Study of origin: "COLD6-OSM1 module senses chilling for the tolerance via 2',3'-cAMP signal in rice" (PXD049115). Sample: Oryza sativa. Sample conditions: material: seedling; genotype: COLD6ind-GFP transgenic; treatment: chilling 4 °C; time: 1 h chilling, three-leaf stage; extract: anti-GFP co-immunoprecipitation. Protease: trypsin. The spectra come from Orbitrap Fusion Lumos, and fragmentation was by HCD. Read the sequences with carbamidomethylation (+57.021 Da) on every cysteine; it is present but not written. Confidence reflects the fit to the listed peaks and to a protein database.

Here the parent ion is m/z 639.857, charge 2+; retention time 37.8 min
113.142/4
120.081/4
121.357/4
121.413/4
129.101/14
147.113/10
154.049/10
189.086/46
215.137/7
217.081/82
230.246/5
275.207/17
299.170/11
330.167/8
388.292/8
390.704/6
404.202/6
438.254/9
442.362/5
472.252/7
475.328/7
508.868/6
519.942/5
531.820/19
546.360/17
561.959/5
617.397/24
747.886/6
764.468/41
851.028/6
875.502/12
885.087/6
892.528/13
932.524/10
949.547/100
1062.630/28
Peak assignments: 120.08 [F immonium], 129.10 [y1-H2O], 147.11 [y1], 189.09 [a2], 217.08 [b2], 275.21 [y2], 299.17 [internal IGQ], 330.17 [b3], 388.29 [y3], 438.25 [y8-NH3^2], 475.33 [y4], 531.82 [y10^2], 546.36 [y5], 617.40 [y6], 764.47 [y7], 875.50 [y8-NH3], 892.53 [y8], 932.52 [y9-NH3], 949.55 [y9], 1062.63 [y10]
Suggested sequence: SEIGQFAASIKK (0.99)
Modifications: none; Elemental formula: C57H95N15O18; Theoretical neutral mass: 1277.6980 Da; Bonds covered: 10 of 11; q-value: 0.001; Observed mass: 1277.699 Da; Residues the ladder does not order: S1-E2